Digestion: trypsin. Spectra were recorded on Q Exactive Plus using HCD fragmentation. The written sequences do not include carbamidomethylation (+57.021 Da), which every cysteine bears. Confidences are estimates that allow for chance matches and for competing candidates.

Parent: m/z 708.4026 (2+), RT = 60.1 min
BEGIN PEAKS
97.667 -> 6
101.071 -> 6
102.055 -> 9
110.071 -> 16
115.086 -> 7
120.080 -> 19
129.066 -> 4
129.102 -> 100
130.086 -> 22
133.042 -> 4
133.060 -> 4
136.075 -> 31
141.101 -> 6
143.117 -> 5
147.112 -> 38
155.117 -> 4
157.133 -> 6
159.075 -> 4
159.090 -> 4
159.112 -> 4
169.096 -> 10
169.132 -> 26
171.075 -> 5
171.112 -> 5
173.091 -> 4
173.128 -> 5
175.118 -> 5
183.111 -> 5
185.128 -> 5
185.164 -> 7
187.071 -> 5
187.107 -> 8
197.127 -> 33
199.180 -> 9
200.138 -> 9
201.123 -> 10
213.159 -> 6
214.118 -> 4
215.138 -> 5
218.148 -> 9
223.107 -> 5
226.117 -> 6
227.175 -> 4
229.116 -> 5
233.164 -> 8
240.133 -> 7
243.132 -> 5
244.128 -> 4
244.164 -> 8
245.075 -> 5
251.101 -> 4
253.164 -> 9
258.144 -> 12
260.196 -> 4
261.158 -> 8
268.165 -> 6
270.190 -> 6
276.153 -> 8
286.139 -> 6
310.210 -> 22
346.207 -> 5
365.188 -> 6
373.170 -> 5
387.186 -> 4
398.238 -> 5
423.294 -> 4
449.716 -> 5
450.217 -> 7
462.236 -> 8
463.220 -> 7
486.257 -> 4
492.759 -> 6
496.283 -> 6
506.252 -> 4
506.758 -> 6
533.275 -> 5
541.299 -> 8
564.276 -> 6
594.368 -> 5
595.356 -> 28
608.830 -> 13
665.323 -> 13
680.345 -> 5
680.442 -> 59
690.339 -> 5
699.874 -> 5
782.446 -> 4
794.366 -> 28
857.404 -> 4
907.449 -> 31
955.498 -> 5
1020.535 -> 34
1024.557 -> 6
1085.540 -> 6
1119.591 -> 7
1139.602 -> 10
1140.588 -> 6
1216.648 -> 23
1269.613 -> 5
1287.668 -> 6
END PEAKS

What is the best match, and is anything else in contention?
KAPVLIQ[+0.9840]TSMGAAK (firm, 99%)

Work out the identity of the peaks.
147.112	y_1 +K
218.148	y_2 +A
346.207	y_4 +GA
564.276	y_6 +SM
665.323	y_7 +T
794.366	y_8 +Q[+0.9840]
907.449	y_9 +I
1020.535	y_10 +L
1119.591	y_11 +V
1216.648	y_12 +P
608.830	y_12(2+)
200.138	b_2 +KA
129.102	y_1-18
130.086	y_1-17
201.123	y_2-17
183.111	b_2-17
268.165	internal APV
310.210	internal PVL
423.294	internal PVLI